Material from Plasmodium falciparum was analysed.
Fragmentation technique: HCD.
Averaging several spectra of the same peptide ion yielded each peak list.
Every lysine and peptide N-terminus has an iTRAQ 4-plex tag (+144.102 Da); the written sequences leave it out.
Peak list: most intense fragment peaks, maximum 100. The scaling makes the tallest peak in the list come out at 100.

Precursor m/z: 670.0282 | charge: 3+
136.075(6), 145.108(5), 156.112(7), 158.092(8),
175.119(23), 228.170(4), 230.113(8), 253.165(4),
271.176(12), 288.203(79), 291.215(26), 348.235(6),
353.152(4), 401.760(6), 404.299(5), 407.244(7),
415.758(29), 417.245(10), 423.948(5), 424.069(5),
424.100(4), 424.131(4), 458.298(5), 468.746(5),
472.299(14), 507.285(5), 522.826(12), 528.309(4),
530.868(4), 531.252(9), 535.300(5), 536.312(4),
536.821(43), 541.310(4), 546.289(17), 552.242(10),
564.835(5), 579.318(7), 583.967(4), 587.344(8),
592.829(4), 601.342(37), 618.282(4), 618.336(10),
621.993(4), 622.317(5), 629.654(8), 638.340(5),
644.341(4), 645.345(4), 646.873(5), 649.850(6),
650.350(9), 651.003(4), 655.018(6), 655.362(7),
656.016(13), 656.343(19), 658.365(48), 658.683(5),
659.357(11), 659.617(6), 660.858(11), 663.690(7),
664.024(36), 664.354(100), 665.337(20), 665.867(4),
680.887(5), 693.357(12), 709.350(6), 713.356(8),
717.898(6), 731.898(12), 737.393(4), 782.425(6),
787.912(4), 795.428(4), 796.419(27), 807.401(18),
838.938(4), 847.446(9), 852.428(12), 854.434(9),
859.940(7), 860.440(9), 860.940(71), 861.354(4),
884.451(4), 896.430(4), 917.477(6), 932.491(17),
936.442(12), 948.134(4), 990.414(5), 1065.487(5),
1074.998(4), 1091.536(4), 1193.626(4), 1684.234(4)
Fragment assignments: 175.119 = y1; 288.203 = y2; 417.245 = y3; 546.289 = y4; 693.357 = y5; 807.401 = y6; 936.442 = y7; 1065.487 = y8; 854.434 = y12^2; 415.758 = b4^2; 472.299 = b5^2; 536.821 = b6^2; 601.342 = b7^2; 658.365 = b8^2; 731.898 = b9^2; 796.419 = b10^2; 860.940 = b11^2; 917.477 = b12^2; 158.092 = y1-NH3; 271.176 = y2-NH3; 407.244 = b4-NH3^2; 528.309 = b6-NH3^2; 592.829 = b7-NH3^2; 649.850 = b8-NH3^2; 787.912 = b10-NH3^2; 852.428 = b11-NH3^2; 664.024 = precursor-H2O^3; 664.354 = precursor-NH3^3; 145.108 = intact tag; 650.350 = b8-NH3^2+i
Possible identities:
1) RKQELEENFEELR	near certain
Modified residues: only the fixed ones
Molecular formula: C81[13C]6H142N24[15N]2O28
Theoretical neutral mass: 2007.0629 Da
Matched intensity: 59%
Bond coverage: 10 of 12